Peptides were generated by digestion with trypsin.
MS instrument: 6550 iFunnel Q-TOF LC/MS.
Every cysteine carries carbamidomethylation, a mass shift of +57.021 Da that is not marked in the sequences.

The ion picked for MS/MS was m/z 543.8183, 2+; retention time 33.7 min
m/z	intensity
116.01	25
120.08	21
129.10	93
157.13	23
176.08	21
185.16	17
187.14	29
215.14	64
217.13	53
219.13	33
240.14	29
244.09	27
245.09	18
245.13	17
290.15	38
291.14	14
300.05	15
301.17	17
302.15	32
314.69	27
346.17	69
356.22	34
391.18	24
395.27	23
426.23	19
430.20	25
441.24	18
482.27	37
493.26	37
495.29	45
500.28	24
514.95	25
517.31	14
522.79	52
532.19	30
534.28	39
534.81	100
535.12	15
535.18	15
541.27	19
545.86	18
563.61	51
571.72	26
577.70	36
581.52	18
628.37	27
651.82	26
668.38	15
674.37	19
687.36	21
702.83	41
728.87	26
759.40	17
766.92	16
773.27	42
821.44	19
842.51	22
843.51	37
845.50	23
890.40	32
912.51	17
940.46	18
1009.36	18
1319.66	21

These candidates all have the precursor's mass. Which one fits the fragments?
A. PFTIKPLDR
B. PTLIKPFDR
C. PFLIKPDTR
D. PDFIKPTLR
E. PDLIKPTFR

A.

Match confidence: 0.99
Peak identities:
parent-H2O++: 534.81
b3+: 346.17
a2+: 217.13
y8++: 495.29
y2+: 290.15
y4-H2O+: 482.27
y5++: 314.69
y5+: 628.37
y4+: 500.28
y7+: 842.51
imm F: 120.08
b4-H2O+: 441.24
b2+: 245.13
b8+: 912.51